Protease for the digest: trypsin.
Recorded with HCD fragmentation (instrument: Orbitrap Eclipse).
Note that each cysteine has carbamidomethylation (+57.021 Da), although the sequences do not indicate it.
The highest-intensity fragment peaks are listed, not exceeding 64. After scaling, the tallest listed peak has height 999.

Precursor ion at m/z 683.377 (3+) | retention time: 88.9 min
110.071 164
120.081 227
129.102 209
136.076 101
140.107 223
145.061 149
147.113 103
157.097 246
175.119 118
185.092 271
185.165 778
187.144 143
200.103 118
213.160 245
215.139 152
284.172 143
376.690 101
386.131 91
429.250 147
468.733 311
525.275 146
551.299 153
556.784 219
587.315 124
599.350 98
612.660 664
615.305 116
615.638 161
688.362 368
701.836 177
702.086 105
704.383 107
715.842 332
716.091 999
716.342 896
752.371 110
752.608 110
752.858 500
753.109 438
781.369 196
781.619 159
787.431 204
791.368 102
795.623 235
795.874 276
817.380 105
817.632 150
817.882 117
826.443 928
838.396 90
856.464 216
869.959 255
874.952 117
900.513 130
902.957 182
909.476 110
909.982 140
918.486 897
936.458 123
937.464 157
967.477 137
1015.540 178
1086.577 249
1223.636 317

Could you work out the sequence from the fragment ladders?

Taking the precursor at m/z 683.377 with its charge of 3+, we get a neutral mass of 2047.109 Da.

Starting from water plus a proton (19.018), the y series reads from the C-terminus:
y1 147.113: +128.095 = K
y2 284.172: +137.059 = H
y 587.315: +303.143 = a gap, perhaps M(+15.99) + R
y 688.362: +101.047 = T
y 787.431: +99.069 = V
y 900.513: +113.082 = L/I
y 1015.540: +115.027 = D
y 1086.577: +71.037 = A
y 1223.636: +137.059 = H
The last y ion falls 824.48 short of MH+, which corresponds to a gap, not read here

These singly charged ions give only part of the sequence: {824.48}HADLVT{303.143}HK. Leu and Ile weigh the same, so both are written L.

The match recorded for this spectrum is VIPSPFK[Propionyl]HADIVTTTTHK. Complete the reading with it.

Gap 824.48 -> VIPSPFK[Propionyl] (824.480)
Gap 303.143 -> TTT (303.143)
Its calculated mass is 2047.110 Da, and the precursor gives 2047.109.

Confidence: 0.90
Interpreted peaks: 110.07 -> immonium H, 120.08 -> immonium F, 129.10 -> y1-H2O, 147.11 -> y1, 185.17 -> a2, 213.16 -> b2, 284.17 -> y2, 429.25 -> PFK[Propionyl] internal, 587.32 -> y5, 612.66 -> y16^3+, 688.36 -> y6, 704.38 -> y12^2+, 752.37 -> PFK[Propionyl]HAD internal, 787.43 -> y7, 826.44 -> y14^2+, 869.96 -> y15^2+, 900.51 -> y8, 909.48 -> y16-H2O^2+, 909.98 -> y16-H2O^2+ iso1, 918.49 -> y16^2+, 1015.54 -> y9, 1086.58 -> y10, 1223.64 -> y11